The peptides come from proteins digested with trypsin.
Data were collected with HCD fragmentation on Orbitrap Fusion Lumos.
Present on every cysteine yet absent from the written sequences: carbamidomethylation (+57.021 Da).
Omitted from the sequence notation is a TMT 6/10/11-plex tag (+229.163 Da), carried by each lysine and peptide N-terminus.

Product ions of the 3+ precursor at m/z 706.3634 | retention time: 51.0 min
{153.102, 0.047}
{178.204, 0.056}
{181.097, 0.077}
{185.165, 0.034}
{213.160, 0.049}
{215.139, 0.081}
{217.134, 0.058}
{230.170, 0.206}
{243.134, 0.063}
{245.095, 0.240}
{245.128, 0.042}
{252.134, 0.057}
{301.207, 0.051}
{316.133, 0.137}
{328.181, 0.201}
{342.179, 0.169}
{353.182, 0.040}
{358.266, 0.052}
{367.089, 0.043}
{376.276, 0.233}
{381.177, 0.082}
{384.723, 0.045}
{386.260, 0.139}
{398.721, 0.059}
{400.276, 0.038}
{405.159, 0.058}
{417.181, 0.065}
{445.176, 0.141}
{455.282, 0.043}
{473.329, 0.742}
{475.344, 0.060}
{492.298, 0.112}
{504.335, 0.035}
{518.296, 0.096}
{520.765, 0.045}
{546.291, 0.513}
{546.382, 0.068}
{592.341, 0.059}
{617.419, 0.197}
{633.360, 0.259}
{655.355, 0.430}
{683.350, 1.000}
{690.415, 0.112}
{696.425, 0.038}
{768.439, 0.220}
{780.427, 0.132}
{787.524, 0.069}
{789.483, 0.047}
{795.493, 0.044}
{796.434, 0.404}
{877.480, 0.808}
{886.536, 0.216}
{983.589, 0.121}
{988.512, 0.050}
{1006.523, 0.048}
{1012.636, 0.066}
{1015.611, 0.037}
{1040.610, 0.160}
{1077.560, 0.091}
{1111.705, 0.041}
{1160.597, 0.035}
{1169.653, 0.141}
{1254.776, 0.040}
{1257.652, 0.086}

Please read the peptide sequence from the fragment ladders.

The precursor has m/z 706.3634 and charge 3+, which gives a neutral mass of 2116.068 Da.

y ladder, starting at 19.018 for water plus a proton, read from the C-terminus:
y1 376.276: +357.258 = K(+229.16)
y2 473.329: +97.053 = P
y3 633.360: +160.031 = C(+57.02)
y4 780.427: +147.067 = F
y5 877.480: +97.053 = P
y6 1006.523: +129.043 = E
y7 1077.560: +71.037 = A
The whole peptide (MH+) lies 1039.52 above the last y ion, matching an unresolved gap

b series, N-terminal residue first, counted from a proton (1.007):
b 386.260: +385.253 = a gap that could be R, or G + V, after taking off the terminal +229.16
b 546.291: +160.031 = C(+57.02)
b 683.350: +137.059 = H
b 796.434: +113.084 = L/I

Given the precursor mass, the b ion at 796.434 and the y ion at 1077.560 break bonds that are 244.09 apart: a gap that could be D + E, or M(+15.99) + P

So far the sequence reads [gap 385.253]CHL[gap 244.09]AEPFCPK, with masses in place of the unread parts. Each L may be isoleucine.

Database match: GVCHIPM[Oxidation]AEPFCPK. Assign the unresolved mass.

385.253: [TMT6plex]-GV, 385.253 by calculation
244.09: PM[Oxidation], 244.088 by calculation
Calculated mass 2116.067 Da; observed 2116.068 Da.

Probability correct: 99%
Explained peaks: 376.276 = y(1); 473.329 = y(2); 633.360 = y(3); 780.427 = y(4); 877.480 = y(5); 1006.523 = y(6); 1077.560 = y(7); 386.260 = b(2); 546.291 = b(3); 683.350 = b(4); 342.179 = b(4)^2; 796.434 = b(5); 398.721 = b(5)^2; 520.765 = b(7)^2; 988.512 = y(6)-H2O; 1160.597 = y(8)-CH4SO; 1257.652 = y(9)-CH4SO; 358.266 = a(2); 518.296 = a(3); 655.355 = a(4); 768.439 = a(5); 217.134 = PF-CO internal; 245.095 = PM[Oxidation] internal; 245.128 = PF internal; 316.133 = PM[Oxidation]A internal; 405.159 = PFC internal; 445.176 = PM[Oxidation]AE internal; 230.170 = intact tag